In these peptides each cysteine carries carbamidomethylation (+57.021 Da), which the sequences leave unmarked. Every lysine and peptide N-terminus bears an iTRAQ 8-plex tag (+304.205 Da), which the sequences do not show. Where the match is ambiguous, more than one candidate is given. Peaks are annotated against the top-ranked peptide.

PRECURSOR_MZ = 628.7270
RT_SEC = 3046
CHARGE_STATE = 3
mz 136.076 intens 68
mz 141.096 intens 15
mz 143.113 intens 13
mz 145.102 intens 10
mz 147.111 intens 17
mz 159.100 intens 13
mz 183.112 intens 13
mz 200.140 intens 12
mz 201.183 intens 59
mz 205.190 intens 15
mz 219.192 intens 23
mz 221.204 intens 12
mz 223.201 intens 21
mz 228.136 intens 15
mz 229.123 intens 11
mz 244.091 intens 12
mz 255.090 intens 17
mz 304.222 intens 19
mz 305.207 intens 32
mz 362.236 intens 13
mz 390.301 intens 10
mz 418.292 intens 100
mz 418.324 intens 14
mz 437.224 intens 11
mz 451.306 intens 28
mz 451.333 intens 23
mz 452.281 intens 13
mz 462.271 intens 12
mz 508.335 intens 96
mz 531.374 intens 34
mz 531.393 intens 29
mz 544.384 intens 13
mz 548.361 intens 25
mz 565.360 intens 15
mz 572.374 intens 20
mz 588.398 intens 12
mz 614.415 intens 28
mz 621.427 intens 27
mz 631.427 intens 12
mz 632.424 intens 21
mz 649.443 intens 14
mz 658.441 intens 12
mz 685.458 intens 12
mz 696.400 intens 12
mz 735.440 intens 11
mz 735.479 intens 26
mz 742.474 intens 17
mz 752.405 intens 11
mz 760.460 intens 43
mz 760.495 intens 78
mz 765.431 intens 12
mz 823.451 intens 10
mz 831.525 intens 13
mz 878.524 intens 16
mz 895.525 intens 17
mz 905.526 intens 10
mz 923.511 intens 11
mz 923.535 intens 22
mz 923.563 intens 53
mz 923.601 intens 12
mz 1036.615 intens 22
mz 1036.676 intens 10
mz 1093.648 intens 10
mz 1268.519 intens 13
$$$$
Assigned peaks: 451.306 is y1+ +K; 508.335 is y2+ +G; 621.427 is y3+ +L; 735.479 is y4+ +N; 418.292 is b1+ +L; 531.374 is b2+ +L; 632.424 is b3+ +T; 760.495 is b4+ +Q; 923.563 is b5+ +Y; 1036.615 is b6+ +I; 831.525 is y5-NH3+; 614.415 is b3-H2O+; 742.474 is b4-H2O+; 905.526 is b5-H2O+; 390.301 is a1+; 136.076 is imm. Y
ID: LLTQYILNLGK (99%)
Formula: C74[13C]14H150N20[15N]2O22
Monoisotopic mass: 1883.1705 Da
Backbone bonds with an ion: 10 of 10
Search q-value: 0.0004
Protein: AP-3 complex subunit beta (AP3B1, A0ABI7Y2X3)
Protein's organism: Felis catus
Stretches of unproven order: none

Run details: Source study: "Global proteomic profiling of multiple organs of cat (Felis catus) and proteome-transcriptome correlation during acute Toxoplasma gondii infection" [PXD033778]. Taxonomy: Felis catus. The sample: time: 7 days post-infection. Digestion of the proteins employed trypsin. Analysis was carried out on TripleTOF 5600.